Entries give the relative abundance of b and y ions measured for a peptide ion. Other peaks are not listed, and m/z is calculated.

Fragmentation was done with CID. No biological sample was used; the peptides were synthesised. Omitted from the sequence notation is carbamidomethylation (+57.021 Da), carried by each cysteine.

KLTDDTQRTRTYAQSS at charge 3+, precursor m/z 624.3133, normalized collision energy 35
- 193.0819,"11" "y2"
- 242.1863,"16" "b2"
- 287.1476,"2" "b5^2+"
- 321.1405,"3" "y3"
- 343.2340,"5" "b3"
- 392.1776,"1" "y4"
- 401.7007,"6" "b7^2+"
- 457.2223,"4" "y8^2+"
- 458.2609,"37" "b4"
- 479.7513,"7" "b8^2+"
- 530.2751,"9" "b9^2+"
- 535.2729,"15" "y9^2+"
- 555.2409,"34" "y5"
- 573.2878,"63" "b5"
- 599.3022,"30" "y10^2+"
- 608.3256,"47" "b10^2+"
- 649.8260,"175" "y11^2+"
- 656.2886,"6" "y6"
- 658.8495,"5" "b11^2+"
- 674.3356,"11" "b6"
- 707.3395,"211" "y12^2+"
- 740.3812,"27" "b12^2+"
- 764.8530,"74" "y13^2+"
- 775.8997,"60" "b13^2+"
- 802.3941,"31" "b7"
- 815.3768,"818" "y14^2+"
- 839.9290,"204" "b14^2+"
- 871.9188,"999" "y15^2+"
- 883.4450,"69" "b15^2+"
- 913.4374,"4" "y8"
- 958.4952,"2" "b8"
- 1069.5385,"3" "y9"

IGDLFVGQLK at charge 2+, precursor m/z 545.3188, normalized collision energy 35
- 171.1128,"36" "b2"
- 260.1969,"86" "y2"
- 272.6763,"1" "y5^2+"
- 286.1397,"358" "b3"
- 346.2105,"2" "y6^2+"
- 388.2554,"80" "y3"
- 399.2238,"212" "b4"
- 402.7525,"6" "y7^2+"
- 445.2769,"739" "y4"
- 460.2660,"26" "y8^2+"
- 488.7767,"9" "y9^2+"
- 645.3607,"335" "b6"
- 691.4138,"999" "y6"
- 702.3821,"44" "b7"
- 804.4978,"201" "y7"
- 830.4407,"71" "b8"
- 919.5247,"283" "y8"
- 943.5247,"91" "b9"
- 976.5462,"263" "y9"

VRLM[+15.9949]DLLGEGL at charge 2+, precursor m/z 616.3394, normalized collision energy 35
- 189.1234,"121" "y2"
- 256.1768,"34" "b2"
- 316.1653,"1" "b5^2+"
- 318.1660,"36" "y3"
- 369.2609,"15" "b3"
- 372.7073,"9" "b6^2+"
- 375.1874,"291" "y4"
- 429.2493,"36" "b7^2+"
- 457.7600,"53" "b8^2+"
- 488.2715,"222" "y5"
- 516.2963,"108" "b4"
- 522.2813,"543" "b9^2+"
- 550.7921,"577" "b10^2+"
- 566.8052,"10" "y10^2+"
- 601.3555,"49" "y6"
- 631.3232,"56" "b5"
- 716.3825,"67" "y7"
- 744.4073,"287" "b6"
- 857.4913,"999" "b7"
- 863.4179,"10" "y8"
- 914.5128,"178" "b8"
- 976.5020,"56" "y9"
- 1043.5554,"447" "b9"
- 1100.5769,"65" "b10"
- 1132.6030,"1" "y10"

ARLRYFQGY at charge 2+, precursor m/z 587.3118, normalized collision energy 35
- 182.0812,"236" "y1"
- 228.1455,"120" "b2"
- 239.1026,"407" "y2"
- 249.1690,"146" "b4^2+"
- 330.7007,"74" "b5^2+"
- 341.2296,"54" "b3"
- 367.1612,"74" "y3"
- 404.2348,"227" "b6^2+"
- 417.2007,"5" "y6^2+"
- 468.2641,"463" "b7^2+"
- 496.7749,"999" "b8^2+"
- 497.3307,"999" "b4"
- 514.2296,"69" "y4"
- 551.7933,"103" "y8^2+"
- 660.3940,"101" "b5"
- 677.2930,"68" "y5"
- 807.4624,"87" "b6"
- 833.3940,"130" "y6"
- 935.5210,"18" "b7"
- 946.4781,"570" "y7"
- 992.5425,"15" "b8"

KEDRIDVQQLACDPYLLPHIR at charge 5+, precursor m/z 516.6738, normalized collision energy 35
- 174.7764,"19" "y4^3+"
- 175.1190,"19" "y1"
- 177.0958,"1" "b4^3+"
- 187.0895,"1" "b3^2+"
- 213.1346,"4" "y3^2+"
- 253.1328,"6" "b6^3+"
- 258.1448,"5" "b2"
- 265.1401,"1" "b4^2+"
- 286.1556,"2" "b7^3+"
- 288.2030,"22" "y2"
- 304.5202,"4" "y7^3+"
- 318.2030,"1" "y5^2+"
- 321.6821,"6" "b5^2+"
- 336.8712,"93" "y8^3+"
- 371.5280,"60" "b9^3+"
- 373.1718,"3" "b3"
- 375.2135,"18" "y9^3+"
- 379.1956,"5" "b6^2+"
- 409.2227,"237" "b10^3+"
- 428.5570,"550" "y10^3+"
- 428.7298,"550" "b7^2+"
- 432.9017,"299" "b11^3+"
- 452.2361,"48" "y11^3+"
- 456.2767,"33" "y7^2+"
- 486.2453,"33" "b12^3+"
- 492.7591,"64" "b8^2+"
- 504.8031,"270" "y8^2+"
- 522.3147,"30" "y4"
- 524.5876,"7" "b13^3+"
- 529.2729,"8" "b4"
- 532.6169,"16" "y13^3+"
- 556.7884,"464" "b9^2+"
- 556.9385,"464" "b14^3+"
- 562.3166,"134" "y9^2+"
- 608.3259,"8" "y15^3+"
- 611.2930,"9" "b15^3+"
- 613.3304,"275" "b10^2+"
- 635.3987,"27" "y5"
- 642.3319,"999" "y10^2+"
- 642.3569,"999" "b5"
- 646.6683,"21" "y16^3+"
- 648.8489,"211" "b11^2+"
- 648.9877,"211" "b16^3+"
- 677.8505,"138" "y11^2+"
- 684.3629,"10" "y17^3+"
- 686.6823,"5" "b17^3+"
- 719.0333,"7" "b18^3+"
- 728.8643,"14" "b12^2+"
- 734.3925,"27" "y12^2+"
- 748.4828,"6" "y6"
- 757.3839,"6" "b6"
- 774.7390,"1" "y19^3+"
- 786.3777,"51" "b13^2+"
- 798.4218,"2" "y13^2+"
- 802.4142,"3" "b20^3+"
- 817.7532,"1" "y20^3+"
- 856.4523,"2" "b7"
- 862.4510,"2" "y14^2+"
- 911.5461,"1" "y7"
- 972.9778,"5" "b16^2+"
- 984.5109,"1" "b8"
- 1008.5989,"8" "y8"
- 1112.5695,"1" "b9"

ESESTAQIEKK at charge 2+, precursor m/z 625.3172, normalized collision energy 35
- 217.0819,"136" "b2"
- 275.2078,"433" "y2"
- 323.2001,"18" "y5^2+"
- 346.1245,"73" "b3"
- 404.2504,"231" "y3"
- 409.2425,"32" "y7^2+"
- 452.7585,"396" "y8^2+"
- 517.2798,"962" "y9^2+"
- 517.3344,"962" "y4"
- 534.2042,"159" "b5"
- 552.2644,"476" "b10^2+"
- 560.7958,"999" "y10^2+"
- 605.2413,"93" "b6"
- 645.3930,"365" "y5"
- 716.4301,"540" "y6"
- 733.2999,"154" "b7"
- 817.4778,"437" "y7"
- 846.3840,"260" "b8"
- 904.5098,"467" "y8"
- 975.4266,"328" "b9"
- 1033.5524,"98" "y9"
- 1103.5215,"553" "b10"
- 1120.5845,"207" "y10"

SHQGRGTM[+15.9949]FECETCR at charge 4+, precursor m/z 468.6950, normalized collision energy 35
- 168.0784,"6" "y2^2+"
- 175.1190,"37" "y1"
- 189.4313,"3" "b5^3+"
- 205.5928,"3" "b4^2+"
- 208.4385,"7" "b6^3+"
- 218.6023,"24" "y3^2+"
- 225.0982,"32" "b2"
- 242.1210,"5" "b7^3+"
- 283.1236,"28" "y4^2+"
- 291.1328,"18" "b8^3+"
- 312.1541,"6" "b6^2+"
- 335.1496,"68" "y2"
- 340.1556,"56" "b9^3+"
- 353.1568,"22" "b3"
- 363.1389,"222" "y5^2+"
- 383.1698,"999" "b10^3+"
- 410.1783,"35" "b4"
- 427.6602,"70" "y6^2+"
- 436.1956,"578" "b8^2+"
- 436.1973,"578" "y3"
- 436.5134,"578" "b11^3+"
- 479.5276,"11" "b12^3+"
- 488.2006,"7" "y11^3+"
- 501.1944,"28" "y7^2+"
- 507.2077,"65" "y12^3+"
- 509.7298,"416" "b9^2+"
- 513.2101,"66" "b13^3+"
- 549.8939,"8" "y13^3+"
- 565.2399,"250" "y4"
- 566.2794,"83" "b5"
- 574.2511,"517" "b10^2+"
- 574.7121,"517" "y8^2+"
- 595.5802,"17" "y14^3+"
- 623.3008,"22" "b6"
- 625.2360,"12" "y9^2+"
- 653.7466,"26" "y10^2+"
- 654.2664,"167" "b11^2+"
- 718.7877,"51" "b12^2+"
- 724.3485,"4" "b7"
- 725.2705,"307" "y5"
- 760.3080,"7" "y12^2+"
- 769.3116,"4" "b13^2+"
- 824.3372,"3" "y13^2+"
- 849.3269,"2" "b14^2+"
- 854.3131,"6" "y6"
- 871.3839,"3" "b8"

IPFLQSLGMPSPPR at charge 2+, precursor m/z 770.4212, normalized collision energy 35
- 272.1717,"25" "y2"
- 358.2125,"187" "b3"
- 369.2245,"220" "y3"
- 371.1892,"32" "y7^2+"
- 456.2565,"57" "y4"
- 471.2473,"95" "y9^2+"
- 471.2966,"95" "b4"
- 535.2766,"37" "y10^2+"
- 553.3093,"999" "y5"
- 591.8186,"24" "y11^2+"
- 599.3552,"184" "b5"
- 665.3528,"57" "y12^2+"
- 684.3497,"359" "y6"
- 686.3872,"112" "b6"
- 713.8792,"657" "y13^2+"
- 741.3712,"899" "y7"
- 799.4713,"102" "b7"
- 854.4553,"201" "y8"
- 856.4927,"115" "b8"
- 941.4873,"449" "y9"
- 987.5332,"315" "b9"
- 1069.5459,"398" "y10"
- 1084.5859,"10" "b10"
- 1171.6180,"111" "b11"
- 1182.6300,"172" "y11"
- 1268.6708,"16" "b12"
- 1329.6984,"150" "y12"
- 1365.7235,"31" "b13"
- 1426.7511,"18" "y13"